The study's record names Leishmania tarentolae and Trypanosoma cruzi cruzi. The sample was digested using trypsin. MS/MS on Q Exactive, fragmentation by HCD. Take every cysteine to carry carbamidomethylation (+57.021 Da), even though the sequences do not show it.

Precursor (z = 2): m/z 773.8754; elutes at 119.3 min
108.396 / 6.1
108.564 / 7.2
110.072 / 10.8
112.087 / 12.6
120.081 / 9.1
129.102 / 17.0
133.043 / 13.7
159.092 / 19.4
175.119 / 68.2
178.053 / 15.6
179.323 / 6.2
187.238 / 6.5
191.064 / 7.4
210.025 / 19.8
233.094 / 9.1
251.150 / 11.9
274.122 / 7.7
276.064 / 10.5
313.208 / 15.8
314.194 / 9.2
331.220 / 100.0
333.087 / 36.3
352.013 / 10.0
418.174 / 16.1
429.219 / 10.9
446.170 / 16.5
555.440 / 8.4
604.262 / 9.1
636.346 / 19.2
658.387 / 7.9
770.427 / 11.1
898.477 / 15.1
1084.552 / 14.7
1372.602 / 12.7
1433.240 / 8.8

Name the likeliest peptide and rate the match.
CDGLWQELVDRR
Chance of being right: 0.99

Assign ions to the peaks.
y1 at 175.119, y2 at 331.220, y10(2+) at 636.346, b2 at 276.064, b3 at 333.087, b4 at 446.170, y2-18 at 313.208, y2-17 at 314.194, y3-17 at 429.219, y7-17 at 898.477, y8-17 at 1084.552, a1 at 133.043, a4 at 418.174, imm. R-17 at 112.087, imm. W at 159.092

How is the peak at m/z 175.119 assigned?
The ion at m/z 175.119 is y1, corresponding to the last residue (R), charge 1+.

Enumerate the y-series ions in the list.
y1, y2 and y10.

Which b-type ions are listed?
b2, b3 and b4.

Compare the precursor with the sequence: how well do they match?
That is an error of +0.3 ppm, since the calculated m/z is 773.8752.